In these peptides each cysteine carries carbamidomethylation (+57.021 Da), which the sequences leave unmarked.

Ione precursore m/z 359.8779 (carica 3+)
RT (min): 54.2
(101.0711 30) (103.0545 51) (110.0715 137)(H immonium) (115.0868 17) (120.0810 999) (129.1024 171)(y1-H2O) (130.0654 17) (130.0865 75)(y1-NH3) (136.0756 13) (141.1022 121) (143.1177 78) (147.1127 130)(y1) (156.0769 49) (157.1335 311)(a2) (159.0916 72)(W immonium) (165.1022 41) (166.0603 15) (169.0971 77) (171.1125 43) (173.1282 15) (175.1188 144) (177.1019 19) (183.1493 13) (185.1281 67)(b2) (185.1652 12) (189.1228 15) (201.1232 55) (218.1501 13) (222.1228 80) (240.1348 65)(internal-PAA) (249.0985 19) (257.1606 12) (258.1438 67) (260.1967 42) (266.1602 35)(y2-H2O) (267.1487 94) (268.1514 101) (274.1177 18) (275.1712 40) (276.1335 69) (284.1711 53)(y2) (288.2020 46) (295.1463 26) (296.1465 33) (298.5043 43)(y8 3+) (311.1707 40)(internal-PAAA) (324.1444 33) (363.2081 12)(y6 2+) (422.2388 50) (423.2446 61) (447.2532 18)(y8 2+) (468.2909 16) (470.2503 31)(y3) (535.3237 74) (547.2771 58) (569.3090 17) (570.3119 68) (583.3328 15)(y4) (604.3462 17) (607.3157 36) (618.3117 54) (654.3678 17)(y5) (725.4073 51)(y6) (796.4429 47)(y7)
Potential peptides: {"ALPAAALWHK": 0.99}
PTMs: none
Calculated mass: 1076.6131 Da
Matched intensity: 32%
Backbone bonds with an ion: 8 of 9
Protein: Antigen peptide transporter 1 (TAP1, Q03518)
Protein positions: 147-156
Order not fixed by the main ion series: A1-L2

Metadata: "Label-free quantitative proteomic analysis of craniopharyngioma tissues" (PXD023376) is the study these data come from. This one is from Homo sapiens. The sample: material: tumor tissue; clinical group: papillary craniopharyngioma. The digesting enzyme was trypsin. Instrument and fragmentation method: Q Exactive Plus, HCD.